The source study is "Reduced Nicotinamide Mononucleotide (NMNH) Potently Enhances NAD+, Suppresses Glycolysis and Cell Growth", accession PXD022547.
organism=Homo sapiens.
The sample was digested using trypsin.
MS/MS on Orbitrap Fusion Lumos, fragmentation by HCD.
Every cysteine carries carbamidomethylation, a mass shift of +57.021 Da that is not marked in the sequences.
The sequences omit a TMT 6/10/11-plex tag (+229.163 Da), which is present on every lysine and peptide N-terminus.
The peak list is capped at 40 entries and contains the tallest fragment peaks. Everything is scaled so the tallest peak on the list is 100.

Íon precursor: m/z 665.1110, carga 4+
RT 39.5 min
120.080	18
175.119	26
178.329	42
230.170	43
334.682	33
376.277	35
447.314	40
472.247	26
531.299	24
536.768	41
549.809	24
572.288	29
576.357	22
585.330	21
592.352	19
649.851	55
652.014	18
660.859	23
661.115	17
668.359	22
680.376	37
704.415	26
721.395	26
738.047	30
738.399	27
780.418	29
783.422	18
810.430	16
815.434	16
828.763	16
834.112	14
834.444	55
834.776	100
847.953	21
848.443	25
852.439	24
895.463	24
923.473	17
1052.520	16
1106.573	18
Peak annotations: y1 376.277; y2 447.314; y3 576.357; y4 704.415; y9^2+ 680.376; y11^2+ 780.418; y13^2+ 895.463; b8^2+ 549.809; b9^2+ 585.330; b10^2+ 649.851; b15^3+ 652.014; b12-NH3^2+ 783.422; precursor-NH3^4+ 660.859; cleaved tag 230.170; precursor-NH3^4+ iso1 661.115
Peptide: SRPQGLTEAEQRELEQEAK (confidence 0.90)
Modifications: only the fixed ones | Formula: C106[13C]8H191N31[15N]2O39 | Theoretical neutral mass: 2656.4186 Da | Bond coverage: 8 of 18 | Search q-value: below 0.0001 | From protein: Nuclear factor NF-kappa-B p100 subunit (NFKB2, Q00653) | Species: Homo sapiens | Neutral mass: 2656.415 Da